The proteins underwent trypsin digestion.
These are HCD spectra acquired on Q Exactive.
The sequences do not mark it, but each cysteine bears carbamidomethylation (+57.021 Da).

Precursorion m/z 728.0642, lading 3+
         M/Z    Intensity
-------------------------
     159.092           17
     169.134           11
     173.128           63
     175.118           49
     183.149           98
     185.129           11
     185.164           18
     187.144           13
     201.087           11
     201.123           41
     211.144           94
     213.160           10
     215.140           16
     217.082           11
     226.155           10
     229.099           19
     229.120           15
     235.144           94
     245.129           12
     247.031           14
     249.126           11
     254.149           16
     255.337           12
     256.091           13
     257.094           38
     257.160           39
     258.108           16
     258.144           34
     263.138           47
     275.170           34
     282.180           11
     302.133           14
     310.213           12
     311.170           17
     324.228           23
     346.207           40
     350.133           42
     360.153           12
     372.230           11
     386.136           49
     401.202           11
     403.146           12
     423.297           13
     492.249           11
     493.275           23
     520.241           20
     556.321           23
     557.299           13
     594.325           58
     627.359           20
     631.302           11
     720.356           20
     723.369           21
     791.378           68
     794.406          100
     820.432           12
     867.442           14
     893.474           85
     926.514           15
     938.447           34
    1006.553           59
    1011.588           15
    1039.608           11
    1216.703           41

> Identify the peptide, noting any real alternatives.
VYADASLVFPLLVAETFAQK
Conf.: 0.99

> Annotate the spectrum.
275.170 [y(2)+], 346.207 [y(3)+], 493.275 [y(4)+], 594.325 [y(5)+], 723.369 [y(6)+], 794.406 [y(7)+], 893.474 [y(8)+], 1006.553 [y(9)+], 1216.703 [y(11)+], 263.138 [b(2)+], 520.241 [b(5)+], 720.356 [b(7)+], 257.160 [y(2)-H2O+], 258.144 [y(2)-NH3+], 245.129 [b(2)-H2O+], 235.144 [a(2)+], 492.249 [a(5)+], 258.108 [internal ADA], 302.133 [internal AET], 324.228 [internal PLL], 350.133 [internal YAD], 401.202 [internal VAET], 423.297 [internal PLLV]

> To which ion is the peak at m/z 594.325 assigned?
The ion y(5)+ gives the peak at m/z 594.325; it corresponds to the last 5 residues (TFAQK), charge 1+.

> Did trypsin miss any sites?
Count: 0.

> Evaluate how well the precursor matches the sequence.
Referenced to the computed m/z of 728.0647, the error is -0.6 ppm.